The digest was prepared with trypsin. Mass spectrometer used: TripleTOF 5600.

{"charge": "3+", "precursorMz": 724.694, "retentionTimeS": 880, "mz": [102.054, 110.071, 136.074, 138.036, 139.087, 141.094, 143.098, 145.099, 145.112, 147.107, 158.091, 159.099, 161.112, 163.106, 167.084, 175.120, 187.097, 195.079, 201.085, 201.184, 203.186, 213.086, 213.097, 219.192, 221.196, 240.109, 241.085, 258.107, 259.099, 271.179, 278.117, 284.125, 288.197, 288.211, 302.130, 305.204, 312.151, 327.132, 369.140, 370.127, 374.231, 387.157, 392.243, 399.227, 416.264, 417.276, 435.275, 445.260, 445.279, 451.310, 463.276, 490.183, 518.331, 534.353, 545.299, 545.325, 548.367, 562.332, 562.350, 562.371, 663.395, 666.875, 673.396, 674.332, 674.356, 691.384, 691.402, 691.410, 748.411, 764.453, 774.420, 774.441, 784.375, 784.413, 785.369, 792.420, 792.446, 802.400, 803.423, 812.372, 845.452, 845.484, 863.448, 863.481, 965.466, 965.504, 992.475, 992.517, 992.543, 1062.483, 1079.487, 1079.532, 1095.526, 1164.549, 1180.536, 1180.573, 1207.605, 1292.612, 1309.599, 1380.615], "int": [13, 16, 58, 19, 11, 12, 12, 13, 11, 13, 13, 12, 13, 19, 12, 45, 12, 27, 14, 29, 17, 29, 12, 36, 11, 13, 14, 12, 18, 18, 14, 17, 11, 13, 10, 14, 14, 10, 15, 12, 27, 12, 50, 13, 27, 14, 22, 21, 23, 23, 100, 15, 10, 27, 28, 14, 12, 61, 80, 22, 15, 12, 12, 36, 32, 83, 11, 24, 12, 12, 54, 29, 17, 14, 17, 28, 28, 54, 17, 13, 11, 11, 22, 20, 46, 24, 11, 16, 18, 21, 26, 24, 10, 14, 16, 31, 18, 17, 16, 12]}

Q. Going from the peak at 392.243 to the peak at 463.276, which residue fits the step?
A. Observed 71.033, residue mass 71.037, matched to alanine (A).

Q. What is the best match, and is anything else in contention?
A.
* (itraq8)-SAVETAETNYQEEQIR: 0.99

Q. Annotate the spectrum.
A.
175.120	y1
416.264	y3
545.299	y4
674.356	y5
802.400	y6
965.466	y7
1079.532	y8
1180.573	y9
1309.599	y10
1380.615	y11
392.243	b1
463.276	b2
562.350	b3
691.384	b4
792.446	b5
863.481	b6
992.517	b7
1207.605	b9
158.091	y1-NH3
271.179	y2-NH3
785.369	y6-NH3
1062.483	y8-NH3
445.279	b2-H2O
774.420	b5-H2O
845.452	b6-H2O
534.353	a3
663.395	a4
201.085	internal AE
258.107	internal QE
102.054	immonium E
136.074	immonium Y

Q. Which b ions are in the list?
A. b1, b2, b3, b4, b5, b6, b7 and b9.